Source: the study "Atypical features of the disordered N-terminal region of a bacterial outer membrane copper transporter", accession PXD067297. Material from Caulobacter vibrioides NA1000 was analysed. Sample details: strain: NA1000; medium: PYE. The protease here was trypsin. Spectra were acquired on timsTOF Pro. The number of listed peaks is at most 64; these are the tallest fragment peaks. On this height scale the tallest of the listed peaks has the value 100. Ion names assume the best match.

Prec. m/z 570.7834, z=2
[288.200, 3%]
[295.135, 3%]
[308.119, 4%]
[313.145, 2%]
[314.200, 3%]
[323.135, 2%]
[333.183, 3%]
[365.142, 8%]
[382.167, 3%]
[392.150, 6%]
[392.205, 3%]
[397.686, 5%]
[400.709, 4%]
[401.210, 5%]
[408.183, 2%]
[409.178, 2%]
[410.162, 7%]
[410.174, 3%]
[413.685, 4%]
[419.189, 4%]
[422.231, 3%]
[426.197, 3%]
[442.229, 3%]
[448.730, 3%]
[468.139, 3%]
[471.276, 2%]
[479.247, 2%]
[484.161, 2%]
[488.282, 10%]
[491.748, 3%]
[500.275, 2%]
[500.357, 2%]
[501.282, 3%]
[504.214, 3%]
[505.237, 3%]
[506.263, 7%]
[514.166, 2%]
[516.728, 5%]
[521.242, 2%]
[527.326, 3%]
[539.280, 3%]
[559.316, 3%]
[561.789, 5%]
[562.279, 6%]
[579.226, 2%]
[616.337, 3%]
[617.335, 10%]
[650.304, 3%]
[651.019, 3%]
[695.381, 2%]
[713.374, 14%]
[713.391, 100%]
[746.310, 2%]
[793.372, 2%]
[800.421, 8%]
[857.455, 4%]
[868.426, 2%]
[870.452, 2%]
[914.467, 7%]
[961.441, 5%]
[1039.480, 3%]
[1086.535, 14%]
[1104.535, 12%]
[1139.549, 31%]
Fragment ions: 288.200: y2+ | 323.135: b4-H2O+ | 392.205: y8-NH3++ | 400.709: y8++ | 410.162: b5-H2O+ | 426.197: int. PGAEA | 448.730: y10-H2O++ | 488.282: y4+ | 506.263: y11++ | 539.280: int. PGAEAI | 559.316: y5+ | 562.279: prec-NH3++ | 616.337: y6+ | 695.381: y7-H2O+ | 713.391: y7+ | 800.421: y8+ | 857.455: y9+ | 914.467: y10+
Match: EPGGSPGAEAIR
Posterior probability: 99%
Formula: C47H77N15O18 | Matched intensity: 46% | Measured neutral mass: 1139.552 Da